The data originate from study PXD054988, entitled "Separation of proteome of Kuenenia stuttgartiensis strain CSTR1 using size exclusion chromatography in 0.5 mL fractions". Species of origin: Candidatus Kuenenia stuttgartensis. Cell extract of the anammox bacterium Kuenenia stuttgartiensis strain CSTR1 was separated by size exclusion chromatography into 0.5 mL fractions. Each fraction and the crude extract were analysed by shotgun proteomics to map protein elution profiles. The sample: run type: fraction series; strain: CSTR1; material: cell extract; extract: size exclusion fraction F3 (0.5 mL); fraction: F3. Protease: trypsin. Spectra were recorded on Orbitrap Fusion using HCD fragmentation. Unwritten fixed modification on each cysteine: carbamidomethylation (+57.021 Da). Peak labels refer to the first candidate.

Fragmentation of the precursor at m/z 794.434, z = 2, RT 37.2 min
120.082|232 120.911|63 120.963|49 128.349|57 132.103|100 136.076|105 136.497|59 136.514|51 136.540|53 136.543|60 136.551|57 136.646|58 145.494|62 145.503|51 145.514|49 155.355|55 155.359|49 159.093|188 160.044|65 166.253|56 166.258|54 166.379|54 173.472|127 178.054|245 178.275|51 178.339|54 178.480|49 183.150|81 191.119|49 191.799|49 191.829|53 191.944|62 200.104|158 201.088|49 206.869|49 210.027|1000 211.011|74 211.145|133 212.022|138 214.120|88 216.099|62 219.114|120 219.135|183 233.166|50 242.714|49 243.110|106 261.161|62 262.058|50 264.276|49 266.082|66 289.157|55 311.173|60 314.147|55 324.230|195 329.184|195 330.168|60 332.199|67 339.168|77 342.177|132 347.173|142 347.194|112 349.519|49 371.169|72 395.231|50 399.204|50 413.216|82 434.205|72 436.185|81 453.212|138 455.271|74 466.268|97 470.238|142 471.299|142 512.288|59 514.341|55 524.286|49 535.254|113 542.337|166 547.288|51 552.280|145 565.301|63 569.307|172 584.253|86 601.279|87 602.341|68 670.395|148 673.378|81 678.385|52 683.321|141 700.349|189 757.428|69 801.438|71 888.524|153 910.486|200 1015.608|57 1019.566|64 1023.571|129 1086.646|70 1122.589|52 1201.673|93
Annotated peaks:
132.103	y1
219.135	y2
347.194	y3
565.301	y5
678.385	y6
888.524	y8
1019.566	y9
214.120	b2
342.177	b3
413.216	b4
470.238	b5
569.307	b6
700.349	b7
910.486	b9
1023.571	b10
329.184	y3-18
330.168	y3-17
547.288	y5-18
453.212	b5-17
552.280	b6-17
683.321	b7-17
314.147	NQA internal
324.230	PII internal
332.199	IFA internal
347.173	FAQ internal
371.169	NQAG internal
434.205	FAQS internal
455.271	MPII internal
471.299	PIIF internal
542.337	PIIFA internal
670.395	PIIFAQ internal
120.082	imm F
Sequence: VNQAGVMPIIFAQSL - 99%
Mods: none; Elemental formula: C72H118N18O20S; Calculated mass: 1586.8490 Da; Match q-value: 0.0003; Protein's organism: Kuenenia stuttgartiensis; Neutral mass: 1586.853 Da; Specificity: one end was not made by the enzyme; Order not fixed by the main ion series: V1-N2, P8-I9, F11-A12